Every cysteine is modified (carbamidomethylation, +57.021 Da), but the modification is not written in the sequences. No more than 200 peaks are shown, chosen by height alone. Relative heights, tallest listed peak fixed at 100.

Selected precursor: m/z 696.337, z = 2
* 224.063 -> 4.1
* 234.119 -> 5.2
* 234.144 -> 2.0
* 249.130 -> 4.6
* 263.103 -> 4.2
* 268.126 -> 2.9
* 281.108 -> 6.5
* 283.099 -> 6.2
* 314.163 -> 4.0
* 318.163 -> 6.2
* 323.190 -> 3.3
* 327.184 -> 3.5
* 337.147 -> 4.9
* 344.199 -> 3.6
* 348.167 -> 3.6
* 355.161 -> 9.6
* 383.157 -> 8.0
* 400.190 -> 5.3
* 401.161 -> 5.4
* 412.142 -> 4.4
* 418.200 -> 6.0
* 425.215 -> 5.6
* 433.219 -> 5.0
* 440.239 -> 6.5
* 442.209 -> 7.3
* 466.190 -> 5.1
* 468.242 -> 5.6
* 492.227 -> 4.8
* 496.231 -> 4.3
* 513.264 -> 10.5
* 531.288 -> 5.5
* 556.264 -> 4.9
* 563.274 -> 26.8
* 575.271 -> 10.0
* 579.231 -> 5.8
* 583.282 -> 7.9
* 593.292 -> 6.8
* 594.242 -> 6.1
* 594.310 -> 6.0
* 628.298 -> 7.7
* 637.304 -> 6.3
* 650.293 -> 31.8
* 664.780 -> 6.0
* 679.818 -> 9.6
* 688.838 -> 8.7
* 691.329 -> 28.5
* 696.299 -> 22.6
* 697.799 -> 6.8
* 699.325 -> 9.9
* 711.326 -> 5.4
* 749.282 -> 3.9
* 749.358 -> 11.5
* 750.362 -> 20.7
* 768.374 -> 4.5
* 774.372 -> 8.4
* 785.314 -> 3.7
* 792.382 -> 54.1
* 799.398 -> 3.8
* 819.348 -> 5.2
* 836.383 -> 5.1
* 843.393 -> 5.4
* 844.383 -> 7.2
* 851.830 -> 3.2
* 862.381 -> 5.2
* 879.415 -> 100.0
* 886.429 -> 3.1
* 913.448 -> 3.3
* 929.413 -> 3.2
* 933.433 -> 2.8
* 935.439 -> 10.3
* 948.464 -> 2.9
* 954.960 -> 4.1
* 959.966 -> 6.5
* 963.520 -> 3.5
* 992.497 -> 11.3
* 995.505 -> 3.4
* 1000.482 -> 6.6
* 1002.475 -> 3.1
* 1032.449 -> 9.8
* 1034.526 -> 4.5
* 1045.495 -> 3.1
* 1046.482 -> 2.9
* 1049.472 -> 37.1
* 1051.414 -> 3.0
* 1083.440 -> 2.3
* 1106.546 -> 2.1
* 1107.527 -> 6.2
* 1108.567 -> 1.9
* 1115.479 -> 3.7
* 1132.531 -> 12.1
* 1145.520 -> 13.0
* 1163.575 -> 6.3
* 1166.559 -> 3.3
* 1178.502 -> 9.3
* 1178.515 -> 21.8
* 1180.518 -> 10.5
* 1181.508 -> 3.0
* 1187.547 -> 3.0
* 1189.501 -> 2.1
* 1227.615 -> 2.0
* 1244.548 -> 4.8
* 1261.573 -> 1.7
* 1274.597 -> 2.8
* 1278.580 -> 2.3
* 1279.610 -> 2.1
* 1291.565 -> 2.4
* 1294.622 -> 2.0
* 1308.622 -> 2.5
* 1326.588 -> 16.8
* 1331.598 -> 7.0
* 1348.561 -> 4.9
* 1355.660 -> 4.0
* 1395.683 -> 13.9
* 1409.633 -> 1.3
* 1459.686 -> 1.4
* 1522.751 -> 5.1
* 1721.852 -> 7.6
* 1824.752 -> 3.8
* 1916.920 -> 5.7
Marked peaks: 563.274 [y5+]; 691.329 [y6+ +Q]; 792.382 [y7+ +T]; 879.415 [y8+ +S]; 992.497 [y9+ +L]; 1106.546 [y10+ +N]; 1163.575 [y11+ +G]; 1278.580 [y12+ +D]; 513.264 [b5+]; 774.372 [y7-H2O+]; 862.381 [y8-NH3+]; 1261.573 [y12-NH3+]; 268.126 [b3-H2O+]; 383.157 [b4-NH3+]; 496.231 [b5-NH3+]; 583.282 [b6-NH3+]
Best match: LDGNLSTQTGETR, 99%
Mods: none
Formula: C55H94N18O24
Intensity explained: 30%
Cleavages seen: 8 of 12
Protein match: Tubulin-specific chaperone D (Tbcd, Q8BYA0)
Species: Mus musculus
Measured neutral mass: 1390.659 Da
Order not fixed by the main ion series: T9-R13

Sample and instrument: Material from Mus musculus was analysed. Conditions of this sample: material: sperm from caudal epididymis; time: 8 weeks old; multiplexed genotypes: Tmem232 knockout and wild type. The proteins were cleaved with trypsin. The instrument in this experiment was timsTOF Pro. Note that fragments of known charge are reported as if singly charged.